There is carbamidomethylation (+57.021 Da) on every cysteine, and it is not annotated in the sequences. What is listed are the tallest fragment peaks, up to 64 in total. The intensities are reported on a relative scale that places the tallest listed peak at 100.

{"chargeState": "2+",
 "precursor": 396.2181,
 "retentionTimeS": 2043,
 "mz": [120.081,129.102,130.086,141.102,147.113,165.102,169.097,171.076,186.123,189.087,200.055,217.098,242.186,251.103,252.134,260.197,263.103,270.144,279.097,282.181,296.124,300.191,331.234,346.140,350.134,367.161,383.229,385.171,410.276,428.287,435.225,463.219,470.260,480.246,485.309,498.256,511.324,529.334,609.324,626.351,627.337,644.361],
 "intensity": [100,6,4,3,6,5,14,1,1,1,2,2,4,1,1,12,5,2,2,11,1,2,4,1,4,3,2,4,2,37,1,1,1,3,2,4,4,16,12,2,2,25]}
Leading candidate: FN[Deamidated]TPALK (firm)
Formula: C37H58N8O11
Monoisotopic mass: 790.4225 Da
Precursor error: -1.1 ppm
Protein: Tyrosine--tRNA ligase, cytoplasmic (YARS1, P54577)
Residues the ladder does not order: none
Peak labels:
ion	m/z
y1	147.113
y2	260.197
y3	331.234
y4	428.287
y5	529.334
y6	644.361
b2	263.103
y1-18	129.102
y1-17	130.086
y2-18	242.186
y4-18	410.276
y5-18	511.324
y6-18	626.351
y6-17	627.337
b3-18	346.140
internal PA-28	141.102
internal PA	169.097
internal TPA-18	252.134
internal TPA	270.144
internal PAL	282.181
internal TPAL	383.229
internal N[Deamidated]TPA	385.171
immonium F	120.081

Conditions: This sample is of Homo sapiens origin. Proteins were subjected to digestion with trypsin. How were the ions fragmented? By HCD.